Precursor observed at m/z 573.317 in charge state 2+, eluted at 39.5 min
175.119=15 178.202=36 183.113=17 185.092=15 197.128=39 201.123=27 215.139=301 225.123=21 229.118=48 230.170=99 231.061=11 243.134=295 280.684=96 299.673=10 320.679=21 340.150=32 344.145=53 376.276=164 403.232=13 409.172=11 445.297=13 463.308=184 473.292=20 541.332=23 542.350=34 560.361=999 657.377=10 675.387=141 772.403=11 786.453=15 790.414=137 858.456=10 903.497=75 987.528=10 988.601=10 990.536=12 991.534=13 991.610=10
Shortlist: {"LELDDPSK[+229.1629]": 0.99}
Modified residues: a TMT 6/10/11-plex tag on K8; Calculated mass: 1144.6179 Da; Cleavages seen: 6 of 7; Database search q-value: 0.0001; Source protein: Acetyl-CoA carboxylase 2 (Acacb, E9Q4Z2); Residues: 951-958; Observed mass: 1144.619 Da; Order not fixed by the main ion series: L1-E2
Matched peaks: 185.09 (int. PS) | 201.12 (int. LD-CO) | 215.14 (a(2)) | 225.12 (b(2)-H2O) | 229.12 (int. LD) | 230.17 (tag ion) | 231.06 (int. DD) | 243.13 (b(2)) | 344.15 (int. LDD) | 376.28 (y(1)) | 445.30 (y(2)-H2O) | 463.31 (y(2)) | 542.35 (y(3)-H2O) | 560.36 (y(3)) | 657.38 (y(4)-H2O) | 675.39 (y(4)) | 772.40 (y(5)-H2O) | 790.41 (y(5)) | 903.50 (y(6))

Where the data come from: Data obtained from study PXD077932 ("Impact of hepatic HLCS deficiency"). Material from Mus musculus was analysed. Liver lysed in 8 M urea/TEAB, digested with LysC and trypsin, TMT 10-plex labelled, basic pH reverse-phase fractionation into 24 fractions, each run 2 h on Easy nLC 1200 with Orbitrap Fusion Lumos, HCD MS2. Experimental condition: run type: fraction series; material: liver; genotype: Hlcs floxed; time: 24 h fasted; tmt mix: eGFP-injected control and iCre-injected Hlcs liver knockout; fraction: 4. Digestion was done with trypsin. Peptides were fragmented with HCD and the spectra were recorded on Orbitrap Fusion Lumos.